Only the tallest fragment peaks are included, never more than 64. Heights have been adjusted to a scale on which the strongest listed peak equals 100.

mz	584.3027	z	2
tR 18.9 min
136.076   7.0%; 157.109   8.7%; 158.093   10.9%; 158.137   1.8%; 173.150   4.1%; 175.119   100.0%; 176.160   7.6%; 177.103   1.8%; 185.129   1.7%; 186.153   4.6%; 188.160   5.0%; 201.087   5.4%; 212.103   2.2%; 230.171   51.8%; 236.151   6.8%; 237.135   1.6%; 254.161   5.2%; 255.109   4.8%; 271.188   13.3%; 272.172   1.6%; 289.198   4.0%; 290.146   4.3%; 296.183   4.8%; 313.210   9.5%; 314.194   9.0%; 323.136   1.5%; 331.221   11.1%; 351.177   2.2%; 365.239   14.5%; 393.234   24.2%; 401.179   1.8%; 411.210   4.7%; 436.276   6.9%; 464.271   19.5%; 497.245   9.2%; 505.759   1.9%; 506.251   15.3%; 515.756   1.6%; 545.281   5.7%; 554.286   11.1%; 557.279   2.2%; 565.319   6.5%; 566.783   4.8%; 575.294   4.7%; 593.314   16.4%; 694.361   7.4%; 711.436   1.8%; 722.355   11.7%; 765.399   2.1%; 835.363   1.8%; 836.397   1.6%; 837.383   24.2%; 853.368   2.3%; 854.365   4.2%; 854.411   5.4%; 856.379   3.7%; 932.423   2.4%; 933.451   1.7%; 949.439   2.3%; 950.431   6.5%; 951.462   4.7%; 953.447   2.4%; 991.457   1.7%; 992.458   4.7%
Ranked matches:
* (tmt)-YAEEDRR: high, 95%
Mods: a TMT 6/10/11-plex tag on the N-terminus
Calculated monoisotopic mass: 1166.5883 Da
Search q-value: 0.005
Ion assignments: immonium Y = 136.076, y1-H2O = 157.109, y1-NH3 = 158.093, y1 = 175.119, int(AE) = 201.087, whole tag = 230.171, y2-H2O = 313.210, y2-NH3 = 314.194, y2 = 331.221, a1 = 365.239, b1 = 393.234, int(EDR) = 401.179, a2 = 436.276, b2 = 464.271, b6^2 = 497.245, y4-H2O = 557.279, a3 = 565.319, y4 = 575.294, b3 = 593.314, a4 = 694.361, b4 = 722.355, b5 = 837.383

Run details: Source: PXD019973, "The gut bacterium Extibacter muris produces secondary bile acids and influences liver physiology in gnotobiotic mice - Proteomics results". The biological material was derived from Mus musculus. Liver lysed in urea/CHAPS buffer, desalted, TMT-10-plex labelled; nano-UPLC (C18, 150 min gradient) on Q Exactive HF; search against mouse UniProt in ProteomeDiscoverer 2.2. Conditions of this sample: material: liver. Proteins were digested with trypsin. Instrument used: Q Exactive HF.